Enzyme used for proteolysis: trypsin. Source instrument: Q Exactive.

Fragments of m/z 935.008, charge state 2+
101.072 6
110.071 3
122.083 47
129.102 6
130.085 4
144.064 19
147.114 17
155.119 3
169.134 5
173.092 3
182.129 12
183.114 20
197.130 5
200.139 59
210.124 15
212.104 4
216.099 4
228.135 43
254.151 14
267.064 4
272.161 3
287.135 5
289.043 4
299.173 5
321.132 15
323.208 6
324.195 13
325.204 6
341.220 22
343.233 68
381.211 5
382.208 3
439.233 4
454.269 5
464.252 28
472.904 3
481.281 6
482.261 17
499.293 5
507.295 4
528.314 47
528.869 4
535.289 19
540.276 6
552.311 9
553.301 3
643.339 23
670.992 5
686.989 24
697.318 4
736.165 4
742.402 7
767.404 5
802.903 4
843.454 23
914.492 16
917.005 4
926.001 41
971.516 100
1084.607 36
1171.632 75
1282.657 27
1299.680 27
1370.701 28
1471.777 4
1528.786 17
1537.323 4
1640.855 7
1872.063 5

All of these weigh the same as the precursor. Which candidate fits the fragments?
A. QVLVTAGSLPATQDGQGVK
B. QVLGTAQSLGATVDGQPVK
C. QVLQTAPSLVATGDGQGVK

Best fit: B

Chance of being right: 99%
Peaks accounted for: 101.072 -> a1, 129.102 -> y1-H2O, 130.085 -> y1-NH3, 147.114 -> y1, 169.134 -> int(PV-CO), 173.092 -> int(TA), 197.130 -> int(PV), 200.139 -> a2, 210.124 -> b2-H2O, 216.099 -> int(QS), 228.135 -> b2, 254.151 -> int(LGT-H2O), 272.161 -> int(LGT), 287.135 -> int(AQS), 323.208 -> b3-H2O, 324.195 -> b3-NH3, 341.220 -> b3, 343.233 -> y3, 381.211 -> b4-NH3, 382.208 -> int(GQPV), 454.269 -> y4-NH3, 481.281 -> b5-H2O, 482.261 -> b5-NH3, 499.293 -> b5, 528.314 -> y5, 552.311 -> b6-H2O, 553.301 -> b6-NH3, 643.339 -> y6, 742.402 -> y7, 767.404 -> b8-H2O, 843.454 -> y8, 914.492 -> y9, 926.001 -> p-H2O(2+), 971.516 -> y10, 1084.607 -> y11, 1171.632 -> y12, 1282.657 -> y13-NH3, 1299.680 -> y13, 1370.701 -> y14, 1471.777 -> y15, 1528.786 -> y16